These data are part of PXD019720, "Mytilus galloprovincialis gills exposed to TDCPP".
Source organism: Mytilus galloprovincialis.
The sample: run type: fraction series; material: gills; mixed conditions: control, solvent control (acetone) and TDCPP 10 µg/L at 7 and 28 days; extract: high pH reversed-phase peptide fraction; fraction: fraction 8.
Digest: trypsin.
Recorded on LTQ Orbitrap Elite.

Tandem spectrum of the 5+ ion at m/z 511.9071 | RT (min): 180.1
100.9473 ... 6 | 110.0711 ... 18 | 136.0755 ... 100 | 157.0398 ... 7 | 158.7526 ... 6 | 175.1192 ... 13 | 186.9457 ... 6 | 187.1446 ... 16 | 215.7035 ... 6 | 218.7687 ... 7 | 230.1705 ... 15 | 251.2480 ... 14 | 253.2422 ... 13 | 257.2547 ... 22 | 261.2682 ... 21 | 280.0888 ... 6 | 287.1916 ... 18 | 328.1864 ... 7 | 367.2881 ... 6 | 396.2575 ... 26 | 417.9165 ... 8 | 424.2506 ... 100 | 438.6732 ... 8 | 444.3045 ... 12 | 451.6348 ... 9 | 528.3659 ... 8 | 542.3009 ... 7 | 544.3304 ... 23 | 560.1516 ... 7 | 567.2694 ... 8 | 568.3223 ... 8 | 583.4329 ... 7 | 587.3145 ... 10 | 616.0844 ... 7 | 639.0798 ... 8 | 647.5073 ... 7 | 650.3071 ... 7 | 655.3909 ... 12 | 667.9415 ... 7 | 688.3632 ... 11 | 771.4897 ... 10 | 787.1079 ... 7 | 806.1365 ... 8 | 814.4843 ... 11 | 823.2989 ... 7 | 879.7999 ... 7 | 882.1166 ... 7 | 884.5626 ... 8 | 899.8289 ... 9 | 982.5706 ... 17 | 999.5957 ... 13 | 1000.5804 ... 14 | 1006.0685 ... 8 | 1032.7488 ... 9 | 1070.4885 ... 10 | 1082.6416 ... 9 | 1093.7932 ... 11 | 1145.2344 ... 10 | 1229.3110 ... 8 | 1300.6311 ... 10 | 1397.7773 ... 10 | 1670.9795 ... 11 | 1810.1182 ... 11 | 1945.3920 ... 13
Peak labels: 175.1192 [y1 +R], 444.3045 [y3 +RI], 771.4897 [y6 +VLD], 884.5626 [y7 +L], 999.5957 [y8 +D], 287.1916 [b1 +(tmt)-G], 424.2506 [b2 +H], 587.3145 [b3 +Y], 688.3632 [b4 +T], 542.3009 [y4-NH3], 655.3909 [y5-NH3], 982.5706 [y8-NH3], 396.2575 [a2], 328.1864 [internal-IVD], 544.3304 [internal-GK(tmt)E], 110.0711 [H immonium], 136.0755 [Y immonium], 230.1705 [whole tag]
Candidate sequences: {"(tmt)-GHYTIGK(tmt)EIVDLVLDRIR": "about even", "(tmt)-GHYTIGK(tmt)EIVDLVLDRLR": "about even"}
Precursor neutral mass: 2554.499 Da